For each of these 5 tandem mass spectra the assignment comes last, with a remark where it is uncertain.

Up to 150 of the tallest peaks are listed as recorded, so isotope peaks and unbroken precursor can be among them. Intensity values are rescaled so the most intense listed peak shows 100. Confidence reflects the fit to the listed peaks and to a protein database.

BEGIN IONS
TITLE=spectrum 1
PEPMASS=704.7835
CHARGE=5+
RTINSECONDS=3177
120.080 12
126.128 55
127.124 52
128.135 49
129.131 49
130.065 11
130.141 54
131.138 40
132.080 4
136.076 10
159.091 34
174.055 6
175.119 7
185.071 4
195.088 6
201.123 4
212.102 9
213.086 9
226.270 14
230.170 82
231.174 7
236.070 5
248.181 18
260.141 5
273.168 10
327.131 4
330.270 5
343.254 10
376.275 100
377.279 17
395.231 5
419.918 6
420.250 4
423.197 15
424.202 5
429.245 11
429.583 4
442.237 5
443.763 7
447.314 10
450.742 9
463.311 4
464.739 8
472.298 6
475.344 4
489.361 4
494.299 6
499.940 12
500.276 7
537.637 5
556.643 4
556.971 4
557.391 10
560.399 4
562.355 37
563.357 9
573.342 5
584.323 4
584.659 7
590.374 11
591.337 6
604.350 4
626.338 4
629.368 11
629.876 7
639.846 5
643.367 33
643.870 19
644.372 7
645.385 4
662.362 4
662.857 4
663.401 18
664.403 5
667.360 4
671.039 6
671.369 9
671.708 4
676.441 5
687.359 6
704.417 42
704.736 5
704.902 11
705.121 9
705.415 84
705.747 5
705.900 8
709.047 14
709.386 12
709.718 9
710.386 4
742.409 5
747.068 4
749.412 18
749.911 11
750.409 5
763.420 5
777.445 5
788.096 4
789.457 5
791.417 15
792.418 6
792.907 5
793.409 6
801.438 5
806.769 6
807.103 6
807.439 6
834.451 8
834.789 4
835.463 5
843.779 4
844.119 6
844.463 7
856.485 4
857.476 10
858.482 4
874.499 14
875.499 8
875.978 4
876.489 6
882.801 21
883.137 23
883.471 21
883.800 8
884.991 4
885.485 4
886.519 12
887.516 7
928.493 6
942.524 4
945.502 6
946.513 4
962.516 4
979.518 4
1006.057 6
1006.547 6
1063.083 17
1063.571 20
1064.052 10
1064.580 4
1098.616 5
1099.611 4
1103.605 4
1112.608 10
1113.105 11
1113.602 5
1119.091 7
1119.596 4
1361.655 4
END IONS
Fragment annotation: 376.275 [y1], 562.355 [y2], 663.401 [y3], 777.445 [y4], 874.499 [y5], 343.254 [b1], 472.298 [b2], 573.342 [b3], 791.417 [b4], 464.739 [b5++], 643.367 [b6++], 429.245 [b6+++], 749.412 [b8++], 499.940 [b8+++], 537.637 [b9+++], 834.451 [b10++], 556.643 [b10+++], 884.991 [b11++], 1006.057 [b13++], 671.039 [b13+++], 1063.083 [b14++], 709.047 [b14+++], 1112.608 [b15++], 806.769 [b17+++], 882.801 [b19+++], 273.168 [y2-NH3++], 645.385 [y3-H2O], 856.485 [y5-H2O], 857.476 [y5-NH3], 639.846 [y9-H2O++], 875.978 [b11-H2O++], 1103.605 [b15-H2O++], 763.420 [a4], 195.088 [internal-HG], 212.102 [internal-PN], 213.086 [internal-PD], 327.131 [internal-DPN], 423.197 [internal-HGLD], 159.091 [imm. W], 230.170 [cleaved tag], 126.128 [tag reporter], 127.124 [tag reporter], 128.135 [tag reporter], 129.131 [tag reporter], 130.141 [tag reporter], 131.138 [tag reporter], 231.174 [cleaved tag isotope], 377.279 [y1 isotope], 424.202 [internal-HGLD isotope], 429.583 [b6+++ isotope], 500.276 [b8+++ isotope], 563.357 [y2 isotope], 643.870 [b6++ isotope], 644.372 [b6++ 2nd isotope], 664.403 [y3 isotope], 671.369 [b13+++ isotope], 671.708 [b13+++ 2nd isotope], 709.386 [b14+++ isotope], 709.718 [b14+++ 2nd isotope], 749.911 [b8++ isotope], 750.409 [b8++ 2nd isotope], 792.418 [b4 isotope], 807.103 [b17+++ isotope], 807.439 [b17+++ 2nd isotope], 858.482 [y5-NH3 isotope], 875.499 [y5 isotope], 883.137 [b19+++ isotope], 883.471 [b19+++ 2nd isotope], 883.800 [b19+++ 3rd isotope], 885.485 [b11++ isotope], 1113.105 [b15++ isotope], 1113.602 [b15++ 2nd isotope]
Call: [TMT6plex]-IETW[Dioxidation]HK[TMT6plex]PDLGTLENVHGLDPNTWK[TMT6plex]
Conf.: 0.90
Matched intensity: 65% | Residues whose order the peaks leave open: P7-D8, L12-E13, H16-G17, L18-D19

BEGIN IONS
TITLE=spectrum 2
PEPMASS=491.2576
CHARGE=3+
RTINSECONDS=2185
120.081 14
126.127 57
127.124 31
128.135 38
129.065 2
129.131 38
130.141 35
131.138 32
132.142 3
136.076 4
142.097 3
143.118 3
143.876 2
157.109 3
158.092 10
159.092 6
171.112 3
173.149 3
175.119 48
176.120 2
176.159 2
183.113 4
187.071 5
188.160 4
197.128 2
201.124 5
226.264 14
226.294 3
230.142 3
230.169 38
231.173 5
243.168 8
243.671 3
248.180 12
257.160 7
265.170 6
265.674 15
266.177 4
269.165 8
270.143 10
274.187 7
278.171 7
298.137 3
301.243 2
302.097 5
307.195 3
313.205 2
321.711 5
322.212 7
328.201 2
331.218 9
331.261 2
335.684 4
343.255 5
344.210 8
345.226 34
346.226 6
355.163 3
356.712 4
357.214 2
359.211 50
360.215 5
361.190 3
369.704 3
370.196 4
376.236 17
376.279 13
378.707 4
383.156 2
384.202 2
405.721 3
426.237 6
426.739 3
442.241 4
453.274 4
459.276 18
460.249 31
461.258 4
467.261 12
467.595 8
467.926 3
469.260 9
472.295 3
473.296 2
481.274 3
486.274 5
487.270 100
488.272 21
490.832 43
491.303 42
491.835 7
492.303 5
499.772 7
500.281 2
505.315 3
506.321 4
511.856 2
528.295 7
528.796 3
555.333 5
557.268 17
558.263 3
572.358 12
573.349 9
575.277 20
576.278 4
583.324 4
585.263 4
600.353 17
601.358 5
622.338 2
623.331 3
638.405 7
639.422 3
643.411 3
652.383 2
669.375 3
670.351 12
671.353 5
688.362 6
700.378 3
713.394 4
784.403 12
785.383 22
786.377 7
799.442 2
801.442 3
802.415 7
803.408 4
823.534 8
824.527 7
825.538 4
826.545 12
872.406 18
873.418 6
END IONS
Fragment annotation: 175.119 [y1], 274.187 [y2], 345.226 [y3], 460.249 [y4], 557.268 [y5], 670.351 [y6], 335.684 [y6++], 785.383 [y7], 872.406 [y8], 359.211 [b1], 487.270 [b2], 600.353 [b3], 802.415 [b5], 157.109 [y1-H2O], 158.092 [y1-NH3], 257.160 [y2-NH3], 328.201 [y3-NH3], 442.241 [y4-H2O], 469.260 [b2-H2O], 583.324 [b3-NH3], 669.375 [b4-H2O], 784.403 [b5-H2O], 331.218 [a1], 459.276 [a2], 572.358 [a3], 143.118 [internal-AV-CO], 171.112 [internal-AV], 183.113 [internal-IS-H2O], 187.071 [internal-DA], 201.124 [internal-IS], 383.156 [internal-D[Dehydrated]DAV], 230.169 [cleaved tag], 126.127 [tag reporter], 127.124 [tag reporter], 128.135 [tag reporter], 129.131 [tag reporter], 130.141 [tag reporter], 131.138 [tag reporter], 132.142 [tag reporter isotope], 176.120 [y1 isotope], 231.173 [cleaved tag isotope], 346.226 [y3 isotope], 360.215 [b1 isotope], 488.272 [b2 isotope], 601.358 [b3 isotope], 671.353 [y6 isotope]
Call: [TMT6plex]-EQISDID[Dehydrated]DAVR
Conf.: 0.70
Next best: [TMT6plex]-EQISD[Dehydrated]IDDAVR (0.10)
Same sequence; the site is what is uncertain.

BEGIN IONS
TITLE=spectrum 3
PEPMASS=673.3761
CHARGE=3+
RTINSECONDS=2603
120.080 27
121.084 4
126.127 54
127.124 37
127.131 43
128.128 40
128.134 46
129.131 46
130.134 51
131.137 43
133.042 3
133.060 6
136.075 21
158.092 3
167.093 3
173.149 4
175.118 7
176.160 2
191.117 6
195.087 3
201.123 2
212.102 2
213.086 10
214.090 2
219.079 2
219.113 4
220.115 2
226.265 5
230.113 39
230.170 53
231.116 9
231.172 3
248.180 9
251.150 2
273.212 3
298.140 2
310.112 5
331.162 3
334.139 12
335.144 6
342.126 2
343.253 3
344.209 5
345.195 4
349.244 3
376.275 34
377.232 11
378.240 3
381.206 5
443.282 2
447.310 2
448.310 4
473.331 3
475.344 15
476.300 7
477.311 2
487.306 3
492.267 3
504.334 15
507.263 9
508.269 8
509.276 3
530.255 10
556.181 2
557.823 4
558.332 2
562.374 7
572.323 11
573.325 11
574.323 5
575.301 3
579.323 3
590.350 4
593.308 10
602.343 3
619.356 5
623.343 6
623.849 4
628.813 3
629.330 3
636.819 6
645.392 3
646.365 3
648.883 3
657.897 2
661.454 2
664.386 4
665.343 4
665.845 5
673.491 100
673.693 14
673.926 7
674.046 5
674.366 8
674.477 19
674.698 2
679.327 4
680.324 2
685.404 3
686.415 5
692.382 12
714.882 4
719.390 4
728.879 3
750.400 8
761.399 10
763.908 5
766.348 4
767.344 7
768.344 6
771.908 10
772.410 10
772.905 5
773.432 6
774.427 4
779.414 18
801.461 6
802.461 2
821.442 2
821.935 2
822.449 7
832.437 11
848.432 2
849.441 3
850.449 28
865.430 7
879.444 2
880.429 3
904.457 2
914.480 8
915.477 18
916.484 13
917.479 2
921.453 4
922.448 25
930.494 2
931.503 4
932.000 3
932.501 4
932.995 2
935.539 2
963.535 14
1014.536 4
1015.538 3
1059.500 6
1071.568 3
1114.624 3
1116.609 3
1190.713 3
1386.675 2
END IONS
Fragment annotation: 376.275 [y1], 475.344 [y2], 562.374 [y3], 661.454 [y4], 1114.624 [y8], 557.823 [y8++], 623.343 [y9++], 771.908 [y12++], 821.442 [y13++], 377.232 [b1], 476.300 [b2], 773.432 [b5], 628.813 [b9++], 679.327 [b10++], 728.879 [b11++], 714.882 [y11-NH3++], 349.244 [a1], 448.310 [a2], 298.140 [internal-PAE], 120.080 [imm. F], 230.170 [cleaved tag], 126.127 [tag reporter], 127.124 [tag reporter], 127.131 [tag reporter], 128.128 [tag reporter], 128.134 [tag reporter], 129.131 [tag reporter], 130.134 [tag reporter], 131.137 [tag reporter], 121.084 [imm. F isotope], 231.172 [cleaved tag isotope], 623.849 [y9++ isotope], 772.410 [y12++ isotope], 772.905 [y12++ 2nd isotope]
Call: [TMT6plex]-FVPAEMGTH[Carbamidomethyl]TVSVK[TMT6plex]
Conf.: 0.70

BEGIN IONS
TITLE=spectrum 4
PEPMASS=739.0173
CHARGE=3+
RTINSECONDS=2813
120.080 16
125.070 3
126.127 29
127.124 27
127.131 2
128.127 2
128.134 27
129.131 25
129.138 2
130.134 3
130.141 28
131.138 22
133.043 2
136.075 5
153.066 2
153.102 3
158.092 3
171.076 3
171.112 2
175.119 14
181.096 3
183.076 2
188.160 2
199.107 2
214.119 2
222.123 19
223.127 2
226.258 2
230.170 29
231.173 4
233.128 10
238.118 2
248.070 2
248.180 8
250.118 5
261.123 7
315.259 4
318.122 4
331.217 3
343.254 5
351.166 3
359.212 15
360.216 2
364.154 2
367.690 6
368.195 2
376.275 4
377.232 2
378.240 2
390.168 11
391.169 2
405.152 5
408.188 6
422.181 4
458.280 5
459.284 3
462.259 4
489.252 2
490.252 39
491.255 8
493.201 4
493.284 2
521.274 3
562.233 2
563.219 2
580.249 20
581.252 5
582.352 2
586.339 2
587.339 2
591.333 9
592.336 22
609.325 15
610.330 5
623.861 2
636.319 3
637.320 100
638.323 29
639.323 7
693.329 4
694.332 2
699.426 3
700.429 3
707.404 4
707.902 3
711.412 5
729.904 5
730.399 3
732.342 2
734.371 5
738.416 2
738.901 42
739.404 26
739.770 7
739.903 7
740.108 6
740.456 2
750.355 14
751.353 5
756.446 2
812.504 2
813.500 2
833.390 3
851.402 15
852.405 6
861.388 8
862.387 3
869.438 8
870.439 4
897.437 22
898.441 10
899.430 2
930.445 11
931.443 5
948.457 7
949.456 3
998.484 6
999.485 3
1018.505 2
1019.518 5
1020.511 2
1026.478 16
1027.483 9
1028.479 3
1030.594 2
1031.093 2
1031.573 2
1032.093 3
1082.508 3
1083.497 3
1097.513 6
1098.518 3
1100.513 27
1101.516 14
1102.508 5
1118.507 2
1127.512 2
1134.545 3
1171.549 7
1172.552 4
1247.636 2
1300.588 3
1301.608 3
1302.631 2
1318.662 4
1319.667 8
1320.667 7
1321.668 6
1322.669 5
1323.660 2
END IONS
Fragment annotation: 175.119 [y1], 422.181 [y3], 580.249 [y5], 693.329 [y6], 750.355 [y7], 851.402 [y8], 948.457 [y9], 359.212 [b1], 490.252 [b2], 637.320 [b3], 734.371 [b4], 897.437 [b5], 1026.478 [b6], 1097.513 [b7], 158.092 [y1-NH3], 318.122 [y2-NH3], 405.152 [y3-NH3], 563.219 [y5-NH3], 732.342 [y7-H2O], 833.390 [y8-H2O], 930.445 [y9-H2O], 1100.513 [y11-H2O], 1171.549 [y12-H2O], 1300.588 [y13-H2O], 331.217 [a1], 462.259 [a2], 609.325 [a3], 869.438 [a5], 998.484 [a6], 153.066 [internal-ST[Dehydrated]-H2O], 153.102 [internal-T[Dehydrated]P-CO], 171.076 [internal-ST[Dehydrated]], 171.112 [internal-GI], 181.096 [internal-T[Dehydrated]P], 199.107 [internal-PT], 233.128 [internal-PY-CO], 248.070 [internal-SC[Carbamidomethyl]], 261.123 [internal-PY], 390.168 [internal-PYE], 408.188 [internal-FPY], 120.080 [imm. F], 133.043 [imm. C(cam)], 136.075 [imm. Y], 230.170 [cleaved tag], 126.127 [tag reporter], 127.124 [tag reporter], 127.131 [tag reporter], 128.127 [tag reporter], 128.134 [tag reporter], 129.131 [tag reporter], 129.138 [tag reporter], 130.134 [tag reporter], 130.141 [tag reporter], 131.138 [tag reporter], 231.173 [cleaved tag isotope], 360.216 [b1 isotope], 391.169 [internal-PYE isotope], 491.255 [b2 isotope], 581.252 [y5 isotope], 610.330 [a3 isotope], 638.323 [b3 isotope], 639.323 [b3 2nd isotope], 694.332 [y6 isotope], 751.353 [y7 isotope], 852.405 [y8 isotope], 870.439 [a5 isotope], 898.441 [b5 isotope], 931.443 [y9-H2O isotope], 949.456 [y9 isotope], 999.485 [a6 isotope], 1027.483 [b6 isotope], 1028.479 [b6 2nd isotope], 1098.518 [b7 isotope], 1101.516 [y11-H2O isotope], 1172.552 [y12-H2O isotope]
Call: [TMT6plex]-EMFPYEAST[Dehydrated]PTGISASC[Carbamidomethyl]R
Conf.: 0.50
Next best: [TMT6plex]-EMFPYEAS[Dehydrated]TPTGISASC[Carbamidomethyl]R (0.40)
Same sequence; the site is what is uncertain.

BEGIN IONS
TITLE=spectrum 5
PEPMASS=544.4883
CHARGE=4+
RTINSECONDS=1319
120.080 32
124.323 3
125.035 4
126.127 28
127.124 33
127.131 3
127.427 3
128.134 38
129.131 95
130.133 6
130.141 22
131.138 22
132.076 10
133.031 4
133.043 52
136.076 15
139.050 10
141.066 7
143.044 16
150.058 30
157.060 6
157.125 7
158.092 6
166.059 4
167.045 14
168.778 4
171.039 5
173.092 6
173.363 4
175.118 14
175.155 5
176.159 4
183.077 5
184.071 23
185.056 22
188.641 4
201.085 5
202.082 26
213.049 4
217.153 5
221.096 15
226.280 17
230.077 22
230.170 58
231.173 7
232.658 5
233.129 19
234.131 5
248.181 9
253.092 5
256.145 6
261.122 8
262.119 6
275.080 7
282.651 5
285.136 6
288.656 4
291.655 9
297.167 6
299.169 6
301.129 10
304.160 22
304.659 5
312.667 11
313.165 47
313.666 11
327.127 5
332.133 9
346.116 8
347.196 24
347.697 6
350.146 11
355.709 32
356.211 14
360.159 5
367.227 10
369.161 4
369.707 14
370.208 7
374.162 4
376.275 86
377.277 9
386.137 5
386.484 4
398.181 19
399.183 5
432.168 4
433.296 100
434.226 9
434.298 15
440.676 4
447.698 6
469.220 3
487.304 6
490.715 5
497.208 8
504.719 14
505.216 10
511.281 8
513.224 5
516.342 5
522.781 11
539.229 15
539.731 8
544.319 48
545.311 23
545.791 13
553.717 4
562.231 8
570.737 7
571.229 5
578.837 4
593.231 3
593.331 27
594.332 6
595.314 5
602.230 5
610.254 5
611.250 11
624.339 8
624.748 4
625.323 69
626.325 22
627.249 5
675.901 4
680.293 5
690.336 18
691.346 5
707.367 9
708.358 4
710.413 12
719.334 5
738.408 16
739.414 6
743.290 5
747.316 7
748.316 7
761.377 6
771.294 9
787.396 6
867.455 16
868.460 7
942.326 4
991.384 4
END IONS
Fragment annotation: 376.275 [y1], 188.641 [y1++], 433.296 [y2], 217.153 [y2++], 593.331 [y3], 297.167 [y3++], 707.367 [y4], 230.077 [b2], 327.127 [b3], 627.249 [b5], 562.231 [b9++], 288.656 [y3-NH3++], 690.336 [y4-NH3], 761.377 [y5-NH3], 213.049 [b2-NH3], 553.717 [b9-NH3++], 610.254 [b10-H2O++], 202.082 [a2], 346.116 [internal-NC[Carbamidomethyl]A], 350.146 [internal-HPD], 398.181 [internal-PYH], 747.316 [internal-PYHPDH], 120.080 [imm. F], 133.043 [imm. C(cam)], 136.076 [imm. Y], 230.170 [cleaved tag], 126.127 [tag reporter], 127.124 [tag reporter], 127.131 [tag reporter], 128.134 [tag reporter], 129.131 [tag reporter], 130.133 [tag reporter], 130.141 [tag reporter], 131.138 [tag reporter], 231.173 [cleaved tag isotope], 377.277 [y1 isotope], 399.183 [internal-PYH isotope], 434.298 [y2 isotope], 594.332 [y3 isotope]
Call: NDPYHPDHFNC[Carbamidomethyl]ANC[Carbamidomethyl]GK[TMT6plex]
Conf.: 0.99
Matched intensity: 44% | Residues whose order the peaks leave open: N1-D2, Y4-H5, P6-F9, N10-A12

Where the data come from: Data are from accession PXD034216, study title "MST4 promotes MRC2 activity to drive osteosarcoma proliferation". The sample analysed here came from Homo sapiens. Sample details: strain: SaOS-2; material: osteosarcoma cells; tmt mix: MST4 overexpression and empty vector control, three replicates each. The protease here was trypsin. Acquisition: HCD on Orbitrap Fusion.